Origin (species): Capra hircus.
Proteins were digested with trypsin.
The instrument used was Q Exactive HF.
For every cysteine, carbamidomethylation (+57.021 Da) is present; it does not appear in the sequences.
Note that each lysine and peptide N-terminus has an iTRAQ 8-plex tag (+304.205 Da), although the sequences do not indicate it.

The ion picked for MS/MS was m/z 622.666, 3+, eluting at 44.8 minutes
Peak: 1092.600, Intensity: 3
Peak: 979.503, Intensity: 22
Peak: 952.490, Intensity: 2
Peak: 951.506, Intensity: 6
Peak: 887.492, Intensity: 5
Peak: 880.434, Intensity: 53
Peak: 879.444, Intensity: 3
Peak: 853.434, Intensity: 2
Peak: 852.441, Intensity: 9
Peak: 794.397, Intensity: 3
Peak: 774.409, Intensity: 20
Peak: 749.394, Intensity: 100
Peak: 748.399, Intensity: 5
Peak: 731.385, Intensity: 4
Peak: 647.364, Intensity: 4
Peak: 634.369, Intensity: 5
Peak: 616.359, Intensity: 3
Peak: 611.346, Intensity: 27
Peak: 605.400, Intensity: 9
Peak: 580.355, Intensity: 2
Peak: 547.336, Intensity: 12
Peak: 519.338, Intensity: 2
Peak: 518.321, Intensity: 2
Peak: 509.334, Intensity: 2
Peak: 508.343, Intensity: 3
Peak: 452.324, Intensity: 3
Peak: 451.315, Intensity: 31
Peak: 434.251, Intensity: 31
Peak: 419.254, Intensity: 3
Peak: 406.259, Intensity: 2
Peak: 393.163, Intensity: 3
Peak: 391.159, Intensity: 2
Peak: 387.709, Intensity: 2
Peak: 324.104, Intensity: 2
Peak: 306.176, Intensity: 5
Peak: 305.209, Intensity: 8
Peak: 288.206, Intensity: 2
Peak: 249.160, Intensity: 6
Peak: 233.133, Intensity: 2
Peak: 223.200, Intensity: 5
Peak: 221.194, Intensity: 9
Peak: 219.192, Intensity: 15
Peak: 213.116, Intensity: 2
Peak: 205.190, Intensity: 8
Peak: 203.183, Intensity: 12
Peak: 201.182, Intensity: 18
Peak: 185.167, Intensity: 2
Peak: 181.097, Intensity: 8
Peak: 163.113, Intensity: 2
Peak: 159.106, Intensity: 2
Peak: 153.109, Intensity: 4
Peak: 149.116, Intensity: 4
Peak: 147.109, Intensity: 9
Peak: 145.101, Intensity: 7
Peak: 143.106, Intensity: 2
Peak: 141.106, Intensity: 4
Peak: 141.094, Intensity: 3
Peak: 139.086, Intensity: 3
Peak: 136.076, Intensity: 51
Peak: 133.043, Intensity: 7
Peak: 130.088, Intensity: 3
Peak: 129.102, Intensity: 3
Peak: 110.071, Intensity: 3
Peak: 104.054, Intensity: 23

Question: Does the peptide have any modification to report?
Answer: None.

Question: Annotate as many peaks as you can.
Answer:
- 451.315: y1 +K
- 611.346: y2 +C
- 306.176: y2^2+
- 774.409: y3 +Y
- 387.709: y3^2+
- 887.492: y4 +I
- 434.251: b1 +E
- 547.336: b2 +L
- 634.369: b3 +S
- 749.394: b4 +D
- 880.434: b5 +M
- 979.503: b6 +V
- 616.359: b3-H2O
- 731.385: b4-H2O
- 406.259: a1
- 519.338: a2
- 852.441: a5
- 951.506: a6
- 104.054: imm. M
- 133.043: imm. C(cam)
- 136.076: imm. Y
- 305.209: intact tag

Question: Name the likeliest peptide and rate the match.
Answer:
1. ELSDMVIYCK 99%

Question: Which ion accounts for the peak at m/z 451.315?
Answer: The peak at m/z 451.315 is y1: the last residue (K), charge 1+.

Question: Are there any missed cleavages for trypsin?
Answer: No site was missed.

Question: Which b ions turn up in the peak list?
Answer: b1, b2, b3, b4, b5 and b6.